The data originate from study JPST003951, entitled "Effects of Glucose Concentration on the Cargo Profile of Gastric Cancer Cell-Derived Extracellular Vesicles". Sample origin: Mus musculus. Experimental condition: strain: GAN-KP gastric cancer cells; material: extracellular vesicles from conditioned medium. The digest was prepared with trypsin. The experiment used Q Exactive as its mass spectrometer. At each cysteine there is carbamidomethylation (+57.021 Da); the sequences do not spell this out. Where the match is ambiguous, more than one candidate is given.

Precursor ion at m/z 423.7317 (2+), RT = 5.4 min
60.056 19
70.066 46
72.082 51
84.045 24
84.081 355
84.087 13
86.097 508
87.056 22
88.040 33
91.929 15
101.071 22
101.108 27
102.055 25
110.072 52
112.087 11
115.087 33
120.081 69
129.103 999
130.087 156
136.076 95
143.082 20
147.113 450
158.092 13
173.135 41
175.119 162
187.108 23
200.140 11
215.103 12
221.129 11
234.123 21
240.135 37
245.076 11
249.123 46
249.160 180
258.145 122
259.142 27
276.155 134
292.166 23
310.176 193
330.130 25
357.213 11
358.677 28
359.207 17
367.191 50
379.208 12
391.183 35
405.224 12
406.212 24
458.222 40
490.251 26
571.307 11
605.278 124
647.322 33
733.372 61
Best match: IKDVDEK
Probability: 90%
Monoisotopic mass: 845.4494 Da
Precursor error: -0.7 ppm
Explained intensity: 71%
Neutral mass: 845.449 Da
Residues the ladder does not order: none
Fragment matches: 147.113 [y1] | 276.155 [y2] | 391.183 [y3] | 490.251 [y4] | 605.278 [y5] | 733.372 [y6] | 367.191 [y6 2+] | 357.213 [b3] | 571.307 [b5] | 129.103 [y1-H2O] | 130.087 [y1-NH3] | 258.145 [y2-H2O] | 358.677 [y6-NH3 2+] | 330.130 [internal DVD] | 458.222 [internal KDVD] | 72.082 [immonium V] | 84.045 [immonium E-H2O] | 84.081 [immonium K-NH3] | 86.097 [immonium L/I] | 88.040 [immonium D] | 101.108 [immonium K] | 102.055 [immonium E]